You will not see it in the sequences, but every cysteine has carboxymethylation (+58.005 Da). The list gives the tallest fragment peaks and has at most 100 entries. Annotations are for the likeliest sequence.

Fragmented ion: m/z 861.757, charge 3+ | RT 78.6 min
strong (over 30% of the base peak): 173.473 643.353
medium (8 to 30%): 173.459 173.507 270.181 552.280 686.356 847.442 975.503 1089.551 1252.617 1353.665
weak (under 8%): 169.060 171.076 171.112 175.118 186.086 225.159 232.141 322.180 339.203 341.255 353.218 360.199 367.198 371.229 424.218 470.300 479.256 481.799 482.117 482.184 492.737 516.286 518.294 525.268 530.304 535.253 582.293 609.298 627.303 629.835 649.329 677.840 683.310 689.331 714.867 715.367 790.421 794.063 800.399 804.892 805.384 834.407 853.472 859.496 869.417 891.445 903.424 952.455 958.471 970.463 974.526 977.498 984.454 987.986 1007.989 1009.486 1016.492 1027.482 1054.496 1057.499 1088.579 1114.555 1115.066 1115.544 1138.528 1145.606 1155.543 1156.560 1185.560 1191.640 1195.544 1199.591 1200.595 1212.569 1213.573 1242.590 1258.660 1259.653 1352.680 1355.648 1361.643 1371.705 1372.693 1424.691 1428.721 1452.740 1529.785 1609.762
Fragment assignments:
ion	m/z
y6	643.353
y13^2	686.356
y8	847.442
y9	975.503
b6	552.280
y6^2	322.180
int P(ox)GPV	367.198
y14^2 isotope	715.367
y14^2	714.867
y20^2	1016.492
y12 isotope	1259.653
b11	1054.496
b13 isotope	1213.573
y7	790.421
b13	1212.569
y10	1088.579
y12	1258.660
y14	1428.721
y5	530.304
b12	1155.543
b6-17	535.253
int GL	171.112
int P(ox)P(ox)GLQ	525.268
y2	232.141
y19^2	987.986
b9	834.407
y13-17^2	677.840
b7	609.298
y9-17	958.471
y11	1145.606
y22^2 isotope	1115.066
y15	1529.785
int P(ox)G	171.076
y24^2	1199.591
b2	186.086
y13	1371.705
b13-17	1195.544
y21-17^2	1057.499
y12^2	629.835
y20-17^2	1007.989
y8^2	424.218
b2-17	169.060
y1	175.118
b12-17	1138.528
b10	891.445
y22^2	1114.555
b8-17	689.331
y3	360.199
Proposed peptide: GQP(ox)GPVGPQGYTGP(ox)P(ox)GLQGFP(ox)GLQGR [moderate, 70%]; alternatively something unlisted [very weak, 30%]
Precursor neutral mass: 2582.249 Da

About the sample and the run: Species: Sus scrofa. Proteolysis: trypsin. Spectra from Orbitrap Fusion.